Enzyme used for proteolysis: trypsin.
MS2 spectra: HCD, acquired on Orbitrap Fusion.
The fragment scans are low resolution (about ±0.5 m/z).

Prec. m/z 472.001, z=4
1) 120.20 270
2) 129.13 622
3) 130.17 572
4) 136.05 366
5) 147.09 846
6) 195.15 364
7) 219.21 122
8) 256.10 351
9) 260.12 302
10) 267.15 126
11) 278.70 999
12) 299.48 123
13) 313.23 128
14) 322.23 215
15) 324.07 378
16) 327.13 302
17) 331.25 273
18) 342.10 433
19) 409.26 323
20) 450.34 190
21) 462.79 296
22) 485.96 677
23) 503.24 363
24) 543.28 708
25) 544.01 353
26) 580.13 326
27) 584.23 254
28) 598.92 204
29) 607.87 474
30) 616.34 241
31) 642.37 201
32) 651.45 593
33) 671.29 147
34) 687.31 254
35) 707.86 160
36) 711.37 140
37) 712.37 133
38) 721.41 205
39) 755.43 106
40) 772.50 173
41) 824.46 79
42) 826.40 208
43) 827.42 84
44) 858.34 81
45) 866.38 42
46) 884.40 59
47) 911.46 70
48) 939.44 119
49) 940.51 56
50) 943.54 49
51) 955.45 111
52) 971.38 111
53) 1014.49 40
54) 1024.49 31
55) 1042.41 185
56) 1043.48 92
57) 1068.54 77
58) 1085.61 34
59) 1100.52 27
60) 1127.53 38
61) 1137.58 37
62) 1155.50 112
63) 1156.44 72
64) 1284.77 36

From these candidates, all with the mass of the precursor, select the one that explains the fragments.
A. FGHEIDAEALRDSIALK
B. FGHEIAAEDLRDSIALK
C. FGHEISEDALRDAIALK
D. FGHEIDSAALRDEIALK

C: FGHEISEDALRDAIALK. The counts of b and y ions that match are 14 for A, 14 for B, 18 for C and 12 for D.

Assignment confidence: very high
Matched peaks:
mz,ion
147.09,y1
260.12,y2
331.25,y3
450.34,y8++
485.96,y9++
1085.61,y10
543.28,y10++
607.87,y11++
651.45,y12++
707.86,y13++
772.50,y14++
580.13,y16+++
342.10,b3
584.23,b5
671.29,b6
721.41,b13++
129.13,y1-H2O
313.23,y3-H2O
1068.54,y10-NH3
598.92,y11-H2O++
642.37,y12-H2O++
324.07,b3-H2O or y9+++